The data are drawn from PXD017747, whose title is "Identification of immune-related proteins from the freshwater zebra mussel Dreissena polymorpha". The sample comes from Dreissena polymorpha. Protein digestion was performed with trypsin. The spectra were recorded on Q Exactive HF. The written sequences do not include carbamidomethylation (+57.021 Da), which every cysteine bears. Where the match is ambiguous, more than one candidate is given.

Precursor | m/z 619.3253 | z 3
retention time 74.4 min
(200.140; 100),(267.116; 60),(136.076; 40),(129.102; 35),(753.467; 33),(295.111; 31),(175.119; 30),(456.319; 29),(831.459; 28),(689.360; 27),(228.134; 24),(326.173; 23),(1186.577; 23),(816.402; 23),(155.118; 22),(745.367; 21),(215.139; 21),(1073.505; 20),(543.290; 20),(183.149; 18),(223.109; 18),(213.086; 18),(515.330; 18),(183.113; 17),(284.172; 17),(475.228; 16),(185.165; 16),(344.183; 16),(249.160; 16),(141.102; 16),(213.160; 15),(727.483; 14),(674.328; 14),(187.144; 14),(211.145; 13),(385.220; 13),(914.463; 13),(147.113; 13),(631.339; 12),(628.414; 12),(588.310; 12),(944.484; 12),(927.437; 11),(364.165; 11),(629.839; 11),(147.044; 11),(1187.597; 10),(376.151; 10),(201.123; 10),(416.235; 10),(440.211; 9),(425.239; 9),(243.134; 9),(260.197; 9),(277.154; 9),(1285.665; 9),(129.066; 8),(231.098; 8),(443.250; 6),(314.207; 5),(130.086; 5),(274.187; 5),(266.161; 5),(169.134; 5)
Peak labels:
y1-H2O 129.10
y1-NH3 130.09
y1 147.11
a2 200.14
b2 228.13
y2-H2O 266.16
y2 284.17
internal TIV 314.21
internal IET-H2O 326.17
internal IET 344.18
y3 385.22
b4-H2O 440.21
internal ETIV 443.25
y5 543.29
y6 674.33
y7 745.37
y8 816.40
y9-NH3 927.44
y10 1073.51
y12 1285.67
Match: NIETIVLEQAAMSATHK [secure]
Backbone bonds with an ion: 10 of 16 | Neutral mass: 1854.954 Da | Stretches of unproven order: N1-I2, E3-I5, V6-L7, E8-Q9, S13-A14